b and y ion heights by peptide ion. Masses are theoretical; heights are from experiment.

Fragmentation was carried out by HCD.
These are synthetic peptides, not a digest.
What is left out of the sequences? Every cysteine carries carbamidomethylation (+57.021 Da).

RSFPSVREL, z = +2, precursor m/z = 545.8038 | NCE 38
132.102 22 y1
244.140 17 b2
244.634 3 b4^2
261.145 4 y2
288.150 5 b5^2
350.703 13 y6^2
391.209 56 b3
415.735 63 b7^2
417.246 9 y3
424.237 6 y7^2
480.257 32 b8^2
488.262 4 b4
575.294 84 b5
603.346 19 y5
674.362 58 b6
700.399 100 y6
847.467 48 y7
934.499 65 y8

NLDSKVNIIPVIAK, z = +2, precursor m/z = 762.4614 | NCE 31
147.113 15 y1
218.150 35 y2
228.134 33 b2
331.234 26 y3
343.161 12 b3
430.193 12 b4
430.302 4 y4
442.745 5 b8^2
499.287 9 b9^2
527.355 100 y5
547.814 8 b10^2
558.288 10 b5
591.384 23 y11^2
597.348 6 b11^2
640.439 22 y6
648.898 24 y12^2
653.890 2 b12^2
657.357 27 b6
705.440 7 y13^2
753.523 7 y7
771.400 10 b7
867.566 38 y8
884.484 24 b8
966.635 39 y9
997.568 41 b9
1094.730 8 y10
1181.762 12 y11
1193.689 15 b11
1296.789 13 y12
1306.773 6 b12
1377.810 3 b13

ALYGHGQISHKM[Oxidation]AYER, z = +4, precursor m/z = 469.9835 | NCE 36
175.119 89 y1
185.128 41 b2
304.162 9 y2
407.200 26 y6^2
467.225 30 y3
470.903 11 b13^3
475.729 20 y7^2
491.574 57 y12^3
510.581 22 y13^3
519.245 22 y8^2
538.262 100 y4
564.935 22 y14^3
599.294 9 b6
668.327 72 y11^2
685.297 57 y5
736.857 9 y12^2
765.368 9 y13^2
813.392 37 y6
950.451 9 y7
1037.483 9 y8

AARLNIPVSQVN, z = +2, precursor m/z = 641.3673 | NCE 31
133.061 20 y1
232.129 26 y2
299.183 3 b3
320.200 3 b6^2
360.188 5 y3
368.727 36 b7^2
418.261 14 b8^2
447.220 5 y4
461.777 10 b9^2
525.806 8 b10^2
526.310 17 b5
575.341 8 b11^2
639.394 100 b6
643.341 27 y6
756.425 3 y7
835.515 42 b8
922.547 14 b9
1050.605 50 b10
1149.674 4 b11

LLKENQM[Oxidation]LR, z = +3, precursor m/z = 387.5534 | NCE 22
175.119 3 y1
227.175 7 b2
288.203 6 y2
299.682 1 b5^2
363.711 1 b6^2
435.238 8 y3
437.229 1 b7^2
467.742 79 y7^2
524.284 100 y8^2
563.297 2 y4
598.356 1 b5
677.340 3 y5
806.383 9 y6

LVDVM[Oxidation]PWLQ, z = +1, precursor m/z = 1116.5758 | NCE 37
147.076 31 y1
213.160 27 b2
260.160 43 y2
328.187 100 b3
427.255 19 b4
446.240 11 y3
543.293 34 y4
574.291 6 b5
690.328 1 y5